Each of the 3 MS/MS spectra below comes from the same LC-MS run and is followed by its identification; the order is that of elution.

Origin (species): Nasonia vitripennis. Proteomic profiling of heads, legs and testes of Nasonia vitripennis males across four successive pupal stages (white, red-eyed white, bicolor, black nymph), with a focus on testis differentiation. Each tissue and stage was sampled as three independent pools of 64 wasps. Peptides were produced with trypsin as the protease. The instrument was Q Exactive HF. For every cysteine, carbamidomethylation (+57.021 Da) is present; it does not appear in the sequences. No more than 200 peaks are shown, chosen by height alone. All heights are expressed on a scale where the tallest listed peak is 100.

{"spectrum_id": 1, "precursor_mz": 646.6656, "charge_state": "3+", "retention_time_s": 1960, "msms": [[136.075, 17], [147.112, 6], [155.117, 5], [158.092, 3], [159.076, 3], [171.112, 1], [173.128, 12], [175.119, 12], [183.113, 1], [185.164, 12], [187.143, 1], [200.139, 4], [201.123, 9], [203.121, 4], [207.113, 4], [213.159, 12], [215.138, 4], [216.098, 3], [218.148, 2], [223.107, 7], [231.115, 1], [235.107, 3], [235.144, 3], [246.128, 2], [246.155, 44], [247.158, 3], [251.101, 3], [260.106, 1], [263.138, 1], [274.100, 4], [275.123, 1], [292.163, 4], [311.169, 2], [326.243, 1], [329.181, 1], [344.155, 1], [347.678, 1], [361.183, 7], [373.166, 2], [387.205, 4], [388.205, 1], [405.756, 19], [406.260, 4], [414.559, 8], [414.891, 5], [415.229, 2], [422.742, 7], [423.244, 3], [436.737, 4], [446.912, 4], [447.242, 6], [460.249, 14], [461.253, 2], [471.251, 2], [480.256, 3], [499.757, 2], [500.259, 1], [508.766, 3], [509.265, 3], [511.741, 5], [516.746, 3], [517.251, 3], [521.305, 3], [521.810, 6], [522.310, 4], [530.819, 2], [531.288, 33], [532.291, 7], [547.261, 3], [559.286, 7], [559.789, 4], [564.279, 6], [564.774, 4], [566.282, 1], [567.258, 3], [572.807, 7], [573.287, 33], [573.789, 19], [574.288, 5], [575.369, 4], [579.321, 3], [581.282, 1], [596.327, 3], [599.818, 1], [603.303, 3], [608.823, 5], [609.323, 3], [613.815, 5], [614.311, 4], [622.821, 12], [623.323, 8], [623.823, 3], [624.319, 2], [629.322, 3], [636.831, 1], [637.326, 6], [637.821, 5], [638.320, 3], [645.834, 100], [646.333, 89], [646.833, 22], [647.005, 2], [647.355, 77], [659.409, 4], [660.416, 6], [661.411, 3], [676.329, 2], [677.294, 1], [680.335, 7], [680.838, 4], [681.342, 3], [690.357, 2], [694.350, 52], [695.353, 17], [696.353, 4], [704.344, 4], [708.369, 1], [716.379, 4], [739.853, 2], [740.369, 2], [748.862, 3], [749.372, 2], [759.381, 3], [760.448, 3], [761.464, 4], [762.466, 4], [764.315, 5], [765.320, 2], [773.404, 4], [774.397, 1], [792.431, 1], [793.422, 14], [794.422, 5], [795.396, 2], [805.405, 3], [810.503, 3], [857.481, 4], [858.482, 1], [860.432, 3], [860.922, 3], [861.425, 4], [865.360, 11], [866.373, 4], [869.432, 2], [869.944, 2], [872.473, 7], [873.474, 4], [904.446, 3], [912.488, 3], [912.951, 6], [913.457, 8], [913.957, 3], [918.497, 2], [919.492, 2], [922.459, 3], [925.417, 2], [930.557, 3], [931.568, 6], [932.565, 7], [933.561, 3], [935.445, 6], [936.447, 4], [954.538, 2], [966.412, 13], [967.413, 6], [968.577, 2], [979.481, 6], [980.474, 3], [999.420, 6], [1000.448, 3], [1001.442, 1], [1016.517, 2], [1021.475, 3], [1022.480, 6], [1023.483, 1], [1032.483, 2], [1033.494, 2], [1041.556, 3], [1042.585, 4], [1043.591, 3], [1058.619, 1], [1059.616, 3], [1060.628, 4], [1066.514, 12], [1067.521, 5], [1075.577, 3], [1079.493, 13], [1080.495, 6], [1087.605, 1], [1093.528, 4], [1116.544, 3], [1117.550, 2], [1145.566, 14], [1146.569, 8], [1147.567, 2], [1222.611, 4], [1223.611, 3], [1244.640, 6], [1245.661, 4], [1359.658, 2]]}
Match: LSQLHHGVSGEVYAVDAR (99%)
PTMs: none
Marked peaks:
175.12: y1
246.16: y2
361.18: y3
460.25: y4
531.29: y5
694.35: y6
347.68: y6 2+
793.42: y7
922.46: y8
979.48: y9
1066.51: y10
1222.61: y12
1359.66: y13
680.34: y13 2+
748.86: y14 2+
805.41: y15 2+
869.43: y16 2+
912.95: y17 2+
201.12: b2
329.18: b3
579.32: b5
716.38: b6
773.40: b7
387.21: b7 2+
872.47: b8
436.74: b8 2+
480.26: b9 2+
1016.52: b10
508.77: b10 2+
1145.57: b11
573.29: b11 2+
1244.64: b12
622.82: b12 2+
158.09: y1-NH3
344.16: y3-NH3
904.45: y8-H2O
739.85: y14-H2O 2+
860.43: y16-H2O 2+
860.92: y16-NH3 2+
183.11: b2-H2O
311.17: b3-H2O
471.25: b9-H2O 2+
499.76: b10-H2O 2+
564.28: b11-H2O 2+
613.82: b12-H2O 2+
173.13: a2
171.11: int. AV
207.11: int. YA-CO
216.10: int. SQ
235.11: int. YA
235.14: int. VY-CO
263.14: int. VY
274.10: int. SGE
275.12: int. HH
388.21: int. LHH
136.08: Imm-Y
247.16: y2 M+1
461.25: y4 M+1
500.26: b10-H2O 2+ M+1
509.27: b10 2+ M+1
532.29: y5 M+1
573.79: b11 2+ M+1
574.29: b11 2+ M+2
614.31: b12-H2O 2+ M+1
623.32: b12 2+ M+1
623.82: b12 2+ M+2
624.32: b12 2+ M+3
680.84: y13 2+ M+1
681.34: y13 2+ M+2
695.35: y6 M+1
696.35: y6 M+2
794.42: y7 M+1
861.43: y16-NH3 2+ M+1
873.47: b8 M+1
913.46: y17 2+ M+1
913.96: y17 2+ M+2
1067.52: y10 M+1
1146.57: b11 M+1
1147.57: b11 M+2
1223.61: y12 M+1

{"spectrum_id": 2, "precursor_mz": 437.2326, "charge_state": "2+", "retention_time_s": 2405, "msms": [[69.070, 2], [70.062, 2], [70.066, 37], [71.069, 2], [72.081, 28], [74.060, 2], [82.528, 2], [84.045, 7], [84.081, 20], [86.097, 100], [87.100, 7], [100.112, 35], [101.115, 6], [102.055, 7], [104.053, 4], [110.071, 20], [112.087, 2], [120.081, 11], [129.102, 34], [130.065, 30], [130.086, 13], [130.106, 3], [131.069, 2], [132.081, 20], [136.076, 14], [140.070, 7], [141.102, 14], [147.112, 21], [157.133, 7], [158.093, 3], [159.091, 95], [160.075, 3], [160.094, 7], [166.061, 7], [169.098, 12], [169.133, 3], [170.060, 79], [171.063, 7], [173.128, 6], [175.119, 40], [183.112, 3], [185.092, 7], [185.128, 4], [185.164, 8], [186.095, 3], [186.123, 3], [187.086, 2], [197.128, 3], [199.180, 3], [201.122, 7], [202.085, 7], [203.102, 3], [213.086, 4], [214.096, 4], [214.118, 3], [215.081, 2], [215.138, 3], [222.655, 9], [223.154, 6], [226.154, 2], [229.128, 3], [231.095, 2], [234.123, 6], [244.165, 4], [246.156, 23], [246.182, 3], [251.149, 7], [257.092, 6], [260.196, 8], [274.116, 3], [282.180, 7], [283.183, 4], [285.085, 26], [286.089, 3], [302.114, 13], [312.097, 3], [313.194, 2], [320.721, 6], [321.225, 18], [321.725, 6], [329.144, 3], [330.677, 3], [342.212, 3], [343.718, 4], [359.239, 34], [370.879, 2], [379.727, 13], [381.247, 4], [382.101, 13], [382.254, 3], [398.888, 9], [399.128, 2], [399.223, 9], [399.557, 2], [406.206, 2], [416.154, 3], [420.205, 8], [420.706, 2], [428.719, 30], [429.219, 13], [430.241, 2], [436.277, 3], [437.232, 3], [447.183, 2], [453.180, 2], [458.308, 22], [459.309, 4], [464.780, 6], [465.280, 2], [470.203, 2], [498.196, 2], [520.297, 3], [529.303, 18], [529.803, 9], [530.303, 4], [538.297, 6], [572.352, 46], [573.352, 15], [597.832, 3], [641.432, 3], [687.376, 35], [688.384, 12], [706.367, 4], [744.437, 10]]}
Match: WDNVIAR (99%)
PTMs: none
Marked peaks:
175.12: y1
246.16: y2
359.24: y3
458.31: y4
572.35: y5
687.38: y6
302.11: b2
416.15: b3
158.09: y1-NH3
229.13: y2-NH3
342.21: y3-NH3
399.13: b3-NH3
498.20: b4-NH3
274.12: a2
428.72: p-NH3 2+
437.23: p 2+
329.14: int. DNV
72.08: Imm-V
86.10: Imm-L/I
112.09: Imm-R-NH3
159.09: Imm-W
87.10: Imm-L/I M+1
160.09: Imm-W M+1
429.22: p-NH3 2+ M+1
459.31: y4 M+1
573.35: y5 M+1
688.38: y6 M+1

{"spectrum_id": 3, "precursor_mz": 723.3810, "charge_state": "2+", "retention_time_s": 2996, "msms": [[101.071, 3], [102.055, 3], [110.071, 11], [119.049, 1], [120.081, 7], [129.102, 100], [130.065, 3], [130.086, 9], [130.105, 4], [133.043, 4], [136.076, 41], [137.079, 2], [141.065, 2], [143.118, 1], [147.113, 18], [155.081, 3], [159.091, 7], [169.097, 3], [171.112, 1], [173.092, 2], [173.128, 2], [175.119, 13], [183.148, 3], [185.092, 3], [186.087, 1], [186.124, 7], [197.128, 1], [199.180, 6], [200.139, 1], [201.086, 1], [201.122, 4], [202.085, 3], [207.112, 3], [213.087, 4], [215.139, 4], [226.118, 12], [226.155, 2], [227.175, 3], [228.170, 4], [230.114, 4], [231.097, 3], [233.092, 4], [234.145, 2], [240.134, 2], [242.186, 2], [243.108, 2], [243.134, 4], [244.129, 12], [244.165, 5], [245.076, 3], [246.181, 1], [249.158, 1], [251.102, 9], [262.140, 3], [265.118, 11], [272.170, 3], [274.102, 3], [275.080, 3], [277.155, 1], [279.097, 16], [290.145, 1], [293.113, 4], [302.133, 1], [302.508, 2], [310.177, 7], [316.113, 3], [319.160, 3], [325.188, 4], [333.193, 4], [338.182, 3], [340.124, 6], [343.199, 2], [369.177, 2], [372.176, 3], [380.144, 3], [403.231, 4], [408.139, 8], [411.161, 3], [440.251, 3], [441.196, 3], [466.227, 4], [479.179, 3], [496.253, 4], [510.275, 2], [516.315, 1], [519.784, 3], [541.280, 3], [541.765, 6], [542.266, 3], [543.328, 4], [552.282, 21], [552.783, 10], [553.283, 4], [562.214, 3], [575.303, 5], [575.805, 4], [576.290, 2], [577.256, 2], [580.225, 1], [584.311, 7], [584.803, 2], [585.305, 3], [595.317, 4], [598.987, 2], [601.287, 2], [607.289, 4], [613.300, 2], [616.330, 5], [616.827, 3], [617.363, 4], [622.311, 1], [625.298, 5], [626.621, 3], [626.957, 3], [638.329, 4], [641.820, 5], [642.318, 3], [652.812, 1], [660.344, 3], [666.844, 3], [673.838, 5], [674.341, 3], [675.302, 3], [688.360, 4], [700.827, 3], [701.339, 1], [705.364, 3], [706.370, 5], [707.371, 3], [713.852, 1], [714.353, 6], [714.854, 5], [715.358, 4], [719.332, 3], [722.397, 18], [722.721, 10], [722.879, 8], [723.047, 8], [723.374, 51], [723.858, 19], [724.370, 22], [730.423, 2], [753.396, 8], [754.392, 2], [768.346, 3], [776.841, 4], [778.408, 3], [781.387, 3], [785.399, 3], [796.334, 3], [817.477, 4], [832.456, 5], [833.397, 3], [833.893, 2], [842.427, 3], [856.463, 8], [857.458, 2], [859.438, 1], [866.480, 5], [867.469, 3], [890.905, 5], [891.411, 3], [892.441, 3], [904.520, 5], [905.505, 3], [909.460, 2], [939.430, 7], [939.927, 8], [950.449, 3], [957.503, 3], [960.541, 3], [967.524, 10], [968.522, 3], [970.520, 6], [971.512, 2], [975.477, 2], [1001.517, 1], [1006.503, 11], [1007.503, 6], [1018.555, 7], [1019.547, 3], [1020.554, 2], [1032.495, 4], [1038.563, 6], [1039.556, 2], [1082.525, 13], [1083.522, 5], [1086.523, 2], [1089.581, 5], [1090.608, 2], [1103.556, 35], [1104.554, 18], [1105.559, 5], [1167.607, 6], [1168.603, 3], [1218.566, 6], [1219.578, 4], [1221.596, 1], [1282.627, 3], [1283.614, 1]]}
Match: VDKPPMALQFGKD (90%)
PTMs: none
Marked peaks:
262.14: y2
319.16: y3
466.23: y4
778.41: y7
909.46: y8
1006.50: y9
1103.56: y10
552.28: y10 2+
616.33: y11 2+
673.84: y12 2+
343.20: b3
440.25: b4
244.13: y2-H2O
302.13: y3-NH3
577.26: y5-NH3
1086.52: y10-NH3
325.19: b3-H2O
723.37: p 2+
101.07: Imm-Q
120.08: Imm-F
552.78: y10 2+ M+1
553.28: y10 2+ M+2
616.83: y11 2+ M+1
674.34: y12 2+ M+1
1007.50: y9 M+1
1104.55: y10 M+1
1105.56: y10 M+2